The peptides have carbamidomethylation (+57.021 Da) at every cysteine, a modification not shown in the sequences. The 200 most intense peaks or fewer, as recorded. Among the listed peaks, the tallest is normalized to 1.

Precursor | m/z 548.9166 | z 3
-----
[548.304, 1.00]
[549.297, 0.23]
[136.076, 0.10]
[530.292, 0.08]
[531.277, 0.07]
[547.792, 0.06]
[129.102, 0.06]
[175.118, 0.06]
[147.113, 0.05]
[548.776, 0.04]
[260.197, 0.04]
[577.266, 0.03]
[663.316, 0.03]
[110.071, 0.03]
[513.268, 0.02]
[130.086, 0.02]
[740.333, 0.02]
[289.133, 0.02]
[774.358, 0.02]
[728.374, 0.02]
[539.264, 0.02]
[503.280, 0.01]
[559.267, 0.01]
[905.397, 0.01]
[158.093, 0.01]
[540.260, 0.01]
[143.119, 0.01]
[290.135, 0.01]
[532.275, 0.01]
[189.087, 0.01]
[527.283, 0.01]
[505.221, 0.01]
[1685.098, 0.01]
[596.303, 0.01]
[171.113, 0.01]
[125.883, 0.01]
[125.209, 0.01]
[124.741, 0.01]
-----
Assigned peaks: 147.113 [y_1], 260.197 [y_2], 503.280 [y_4], 663.316 [y_5], 905.397 [y_7], 577.266 [b_5], 289.133 [b_5++], 740.333 [b_6], 129.102 [y_1-H2O], 130.086 [y_1-NH3], 774.358 [y_6-NH3], 189.087 [internal TS], 136.076 [imm Y]
Putative peptide: KMETSYNQCQDLK (confidence 0.99)
Chemical formula: C67H109N19O25S2
Precursor mass error: -0.2 ppm
Share of listed intensity explained: 19%
Taxon: Mus musculus

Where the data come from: Organisms in this study: Homo sapiens and Mus musculus. Sample details: strain: C57BL/6; material: cerebellum; genotype: Sacs knockout; extract: whole tissue lysate (8 M urea); method: Orbitrap Exploris 480. Cleavage enzyme: trypsin. How were the ions fragmented? By HCD.